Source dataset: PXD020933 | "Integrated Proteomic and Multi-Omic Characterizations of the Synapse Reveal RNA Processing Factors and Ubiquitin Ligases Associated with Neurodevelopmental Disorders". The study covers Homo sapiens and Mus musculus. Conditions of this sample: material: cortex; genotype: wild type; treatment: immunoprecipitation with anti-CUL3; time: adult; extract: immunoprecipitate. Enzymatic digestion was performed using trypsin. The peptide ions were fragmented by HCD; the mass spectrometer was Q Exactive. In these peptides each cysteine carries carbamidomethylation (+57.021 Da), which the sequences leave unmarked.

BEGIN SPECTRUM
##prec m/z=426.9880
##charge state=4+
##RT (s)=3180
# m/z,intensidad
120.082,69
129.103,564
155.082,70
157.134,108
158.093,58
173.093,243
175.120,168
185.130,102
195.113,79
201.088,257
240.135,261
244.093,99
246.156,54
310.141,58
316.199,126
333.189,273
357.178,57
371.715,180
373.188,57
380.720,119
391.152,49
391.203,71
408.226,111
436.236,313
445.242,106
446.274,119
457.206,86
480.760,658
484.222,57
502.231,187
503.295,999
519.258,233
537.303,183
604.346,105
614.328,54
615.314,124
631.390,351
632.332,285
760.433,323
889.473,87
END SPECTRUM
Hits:
* KFDQLLAEEKGISAR: 99%
Chemical formula: C75H125N21O24 | Cleavages seen: 11 of 14 | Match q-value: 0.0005 | Source protein: Myosin-10 (Myh10, Q61879) | Observed mass: 1703.923 Da
Annotated peaks:
175.120  y1
246.156  y2
333.189  y3
446.274  y4
503.295  y5
631.390  y6
316.199  y6 2+
760.433  y7
380.720  y7 2+
889.473  y8
445.242  y8 2+
480.760  y9 2+
537.303  y10 2+
519.258  b4
158.093  y1-NH3
371.715  y7-H2O 2+
436.236  y8-H2O 2+
373.188  b3-H2O
502.231  b4-NH3
614.328  b5-H2O
615.314  b5-NH3
157.134  int. LA-CO
173.093  int. AE-CO
185.130  int. LA
201.088  int. AE
244.093  int. DQ
357.178  int. DQL
120.082  immonium F